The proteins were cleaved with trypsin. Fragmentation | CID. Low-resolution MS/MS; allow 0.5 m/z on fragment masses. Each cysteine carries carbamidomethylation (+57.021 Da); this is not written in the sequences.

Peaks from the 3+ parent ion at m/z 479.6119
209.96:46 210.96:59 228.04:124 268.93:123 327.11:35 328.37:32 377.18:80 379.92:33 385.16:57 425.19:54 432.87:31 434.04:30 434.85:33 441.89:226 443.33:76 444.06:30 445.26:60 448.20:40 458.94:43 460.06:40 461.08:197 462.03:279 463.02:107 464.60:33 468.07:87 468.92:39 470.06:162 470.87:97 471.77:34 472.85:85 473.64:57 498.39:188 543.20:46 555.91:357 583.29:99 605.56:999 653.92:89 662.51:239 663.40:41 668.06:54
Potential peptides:
#1 LNVDLLILGSHSR 99%
Modified residues: none
Chemical formula: C63H109N19O19
Monoisotopic mass: 1435.8147 Da
Intensity explained: 49%
Bond coverage: 6 of 12
Order taken from the database: G9-R13
Assigned peaks:
b(2)-H2O 209.96
b(2)-NH3 210.96
b(2) 228.04
b(3) 327.11
y(7) 2+ 385.16
y(4)-H2O 468.07
y(9) 2+ 498.39
y(5) 543.20
y(10) 2+ 555.91
y(11) 2+ 605.56
y(12) 2+ 662.51